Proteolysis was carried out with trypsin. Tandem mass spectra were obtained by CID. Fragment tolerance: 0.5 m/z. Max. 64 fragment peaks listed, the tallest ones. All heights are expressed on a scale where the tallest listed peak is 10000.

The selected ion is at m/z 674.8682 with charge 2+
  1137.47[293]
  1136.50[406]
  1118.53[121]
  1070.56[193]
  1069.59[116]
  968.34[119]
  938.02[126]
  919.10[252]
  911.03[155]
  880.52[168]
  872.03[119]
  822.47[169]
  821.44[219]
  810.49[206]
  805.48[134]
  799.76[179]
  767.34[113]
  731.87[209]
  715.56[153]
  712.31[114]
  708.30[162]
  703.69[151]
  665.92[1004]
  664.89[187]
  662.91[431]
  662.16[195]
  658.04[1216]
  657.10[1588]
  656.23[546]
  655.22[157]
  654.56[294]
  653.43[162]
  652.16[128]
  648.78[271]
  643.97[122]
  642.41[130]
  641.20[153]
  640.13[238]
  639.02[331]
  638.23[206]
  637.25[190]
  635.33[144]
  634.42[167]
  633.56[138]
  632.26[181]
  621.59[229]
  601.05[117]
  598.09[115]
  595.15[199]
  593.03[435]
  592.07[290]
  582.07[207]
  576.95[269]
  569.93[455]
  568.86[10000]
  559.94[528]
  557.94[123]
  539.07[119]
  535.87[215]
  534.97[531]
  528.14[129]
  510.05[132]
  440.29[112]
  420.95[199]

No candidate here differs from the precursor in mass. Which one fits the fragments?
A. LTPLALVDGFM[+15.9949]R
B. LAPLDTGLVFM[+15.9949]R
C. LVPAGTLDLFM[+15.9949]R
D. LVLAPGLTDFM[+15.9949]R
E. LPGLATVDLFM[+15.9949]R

C
b and y ion matches: 3 for A, 2 for B, 10 for C, 4 for D and 6 for E.

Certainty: 0.99
Fragment matches: 568.86 [y10 2+], 665.92 [prec-H2O 2+], 1136.50 [y10], 1137.47 [y10 iso1], 582.07 [y4], 810.49 [y6]